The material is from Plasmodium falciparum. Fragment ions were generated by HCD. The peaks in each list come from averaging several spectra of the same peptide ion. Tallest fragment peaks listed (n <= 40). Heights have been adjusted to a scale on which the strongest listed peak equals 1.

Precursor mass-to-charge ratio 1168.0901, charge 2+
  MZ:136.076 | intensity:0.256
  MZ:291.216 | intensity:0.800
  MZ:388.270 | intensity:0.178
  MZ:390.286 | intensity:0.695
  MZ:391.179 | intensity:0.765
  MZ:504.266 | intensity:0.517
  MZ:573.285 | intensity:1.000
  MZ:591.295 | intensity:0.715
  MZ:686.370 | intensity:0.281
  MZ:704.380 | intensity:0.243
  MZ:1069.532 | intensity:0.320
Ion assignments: y1 +K(itraq4) (291.216) | y2 +V (390.286) | y8 (1069.532) | b2 +(itraq4)-DM (391.179) | b3 +I (504.266) | b4 +S (591.295) | b5 +I (704.380) | b4-H2O (573.285) | b5-H2O (686.370)
Best candidate: (itraq4)-DMISIFTQSVSSNFEDVK(itraq4) - 0.90
Formula: C97[13C]6H163N23[15N]2O34S
Intensity explained: 92%
Backbone bonds with an ion: 7 of 17
Residues whose order the peaks leave open: D1-M2, F6-V10, S11-D16